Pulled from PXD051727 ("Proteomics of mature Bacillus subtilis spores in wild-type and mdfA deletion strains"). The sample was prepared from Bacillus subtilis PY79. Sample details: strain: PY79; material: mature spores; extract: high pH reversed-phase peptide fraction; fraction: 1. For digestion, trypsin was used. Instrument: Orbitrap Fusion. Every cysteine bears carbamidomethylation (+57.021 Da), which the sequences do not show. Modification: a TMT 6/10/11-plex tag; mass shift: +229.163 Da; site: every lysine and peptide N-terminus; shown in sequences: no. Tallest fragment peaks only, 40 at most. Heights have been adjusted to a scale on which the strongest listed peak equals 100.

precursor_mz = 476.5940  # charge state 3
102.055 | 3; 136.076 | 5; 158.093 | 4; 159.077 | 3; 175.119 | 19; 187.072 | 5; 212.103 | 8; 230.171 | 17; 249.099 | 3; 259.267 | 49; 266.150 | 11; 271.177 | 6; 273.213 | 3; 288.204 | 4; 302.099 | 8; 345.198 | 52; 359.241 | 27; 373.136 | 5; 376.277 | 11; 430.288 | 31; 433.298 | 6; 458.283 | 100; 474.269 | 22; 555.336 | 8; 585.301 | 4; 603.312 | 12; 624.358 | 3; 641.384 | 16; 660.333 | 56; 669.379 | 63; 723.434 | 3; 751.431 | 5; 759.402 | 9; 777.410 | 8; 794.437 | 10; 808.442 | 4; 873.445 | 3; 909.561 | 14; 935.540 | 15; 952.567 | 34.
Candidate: DIPNVGEDALR (confident)
Chemical formula: C58[13C]4H103N16[15N]O21
Error: -1.2 ppm
Intensity explained: 73%
Backbone bonds with an ion: 10 of 10
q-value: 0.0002
Species: Bacillus subtilis
Neutral mass: 1426.760 Da
Residues whose order the peaks leave open: none
Assignments:
- 102.055: immonium E
- 158.093: y1-NH3
- 159.077: internal GE-CO
- 175.119: y1
- 187.072: internal GE
- 212.103: internal PN
- 230.171: intact tag
- 271.177: y2-NH3
- 288.204: y2
- 302.099: internal GED
- 345.198: b1
- 359.241: y3
- 373.136: internal GEDA
- 430.288: a2
- 458.283: b2
- 474.269: y4
- 555.336: b3
- 585.301: y5-H2O
- 603.312: y5
- 641.384: a4
- 660.333: y6
- 669.379: b4
- 759.402: y7
- 808.442: b6-NH3
- 873.445: y8